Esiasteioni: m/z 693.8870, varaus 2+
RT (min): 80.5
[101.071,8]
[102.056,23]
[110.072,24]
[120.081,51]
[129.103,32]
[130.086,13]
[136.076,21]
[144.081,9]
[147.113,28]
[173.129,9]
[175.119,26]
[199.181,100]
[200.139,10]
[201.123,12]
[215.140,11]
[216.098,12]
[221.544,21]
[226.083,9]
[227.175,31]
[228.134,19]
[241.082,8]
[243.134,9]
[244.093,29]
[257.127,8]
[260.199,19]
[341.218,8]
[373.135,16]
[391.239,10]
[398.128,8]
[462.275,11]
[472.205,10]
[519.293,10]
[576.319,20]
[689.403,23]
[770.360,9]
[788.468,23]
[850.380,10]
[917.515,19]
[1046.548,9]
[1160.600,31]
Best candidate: IINEEVLNAMLK
P(correct): 99%
Modifications: none
Matched intensity: 67%
Backbone bonds with an ion: 10 of 11
From protein: Signal recognition particle subunit SRP54 (SRP54, P61011)
Neutral mass: 1385.759 Da
Peak identities:
[101.071,8] ?
[102.056,23] immonium E
[110.072,24] ?
[120.081,51] ?
[129.103,32] y1-18
[130.086,13] y1-17
[136.076,21] ?
[144.081,9] ?
[147.113,28] y1
[173.129,9] ?
[175.119,26] ?
[199.181,100] a2
[200.139,10] internal IN-28
[201.123,12] ?
[215.140,11] ?
[216.098,12] internal NE-28
[221.544,21] ?
[226.083,9] internal NE-18
[227.175,31] b2
[228.134,19] internal IN
[241.082,8] ?
[243.134,9] ?
[244.093,29] internal NE
[257.127,8] ?
[260.199,19] y2
[341.218,8] b3
[373.135,16] internal NEE
[391.239,10] y3
[398.128,8] ?
[462.275,11] y4
[472.205,10] internal NEEV
[519.293,10] ?
[576.319,20] y5
[689.403,23] y6
[770.360,9] ?
[788.468,23] y7
[850.380,10] ?
[917.515,19] y8
[1046.548,9] y9
[1160.600,31] y10

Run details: Sample origin: Homo sapiens. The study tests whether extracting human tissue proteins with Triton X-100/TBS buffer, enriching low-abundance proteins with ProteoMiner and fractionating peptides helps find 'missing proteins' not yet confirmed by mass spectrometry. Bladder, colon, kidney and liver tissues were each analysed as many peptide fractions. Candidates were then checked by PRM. Fragmentation type: HCD.